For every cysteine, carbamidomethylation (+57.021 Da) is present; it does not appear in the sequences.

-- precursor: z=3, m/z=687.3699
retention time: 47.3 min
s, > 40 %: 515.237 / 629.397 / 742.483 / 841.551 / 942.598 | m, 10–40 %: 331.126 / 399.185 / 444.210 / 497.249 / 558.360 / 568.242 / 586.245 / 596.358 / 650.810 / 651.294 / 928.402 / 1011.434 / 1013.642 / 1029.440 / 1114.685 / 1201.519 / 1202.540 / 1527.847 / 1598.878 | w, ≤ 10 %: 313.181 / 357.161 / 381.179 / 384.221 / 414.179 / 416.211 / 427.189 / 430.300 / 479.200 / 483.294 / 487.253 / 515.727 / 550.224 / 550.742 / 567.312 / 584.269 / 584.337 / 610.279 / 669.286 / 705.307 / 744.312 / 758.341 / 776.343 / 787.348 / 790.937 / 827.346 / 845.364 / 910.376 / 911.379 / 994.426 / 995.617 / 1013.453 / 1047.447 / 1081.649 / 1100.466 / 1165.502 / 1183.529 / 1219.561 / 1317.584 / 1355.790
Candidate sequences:
- TNDLAGDGTTTATVLAQAIVK	99%
Molecular formula: C87H150N24O33 | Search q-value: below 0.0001 | Protein match: Chaperonin GroEL (groEL, A5FIV1) | Location: 80-100 | Observed mass: 2059.088 Da | Order not shown by the fragments: T1-D3, A5-G8, A18-K21
Peak identities:
| m/z | ion |
|---|---|
| 331.126 | b3 |
| 416.211 | a4 |
| 427.189 | b4-NH3 |
| 430.300 | y4 |
| 444.210 | b4 |
| 558.360 | y5 |
| 629.397 | y6 |
| 669.286 | b7-H2O |
| 742.483 | y7 |
| 744.312 | b8 |
| 827.346 | b9-H2O |
| 841.551 | y8 |
| 845.364 | b9 |
| 928.402 | b10-H2O |
| 942.598 | y9 |
| 995.617 | y10-H2O |
| 1013.642 | y10 |
| 1029.440 | b11-H2O |
| 1047.447 | b11 |
| 1114.685 | y11 |
| 1201.519 | b13-H2O |
| 1219.561 | b13 |
| 1355.790 | y14-H2O |
| 1527.847 | y16-H2O |
| 1598.878 | y17-H2O |

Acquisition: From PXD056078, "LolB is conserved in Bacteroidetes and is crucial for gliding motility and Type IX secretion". The material is from Flavobacterium johnsoniae. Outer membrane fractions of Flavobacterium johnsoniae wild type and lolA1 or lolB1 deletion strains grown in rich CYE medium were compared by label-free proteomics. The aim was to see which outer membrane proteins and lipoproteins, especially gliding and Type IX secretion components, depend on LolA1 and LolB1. enzyme=trypsin. Measurements were performed with timsTOF Pro as the instrument.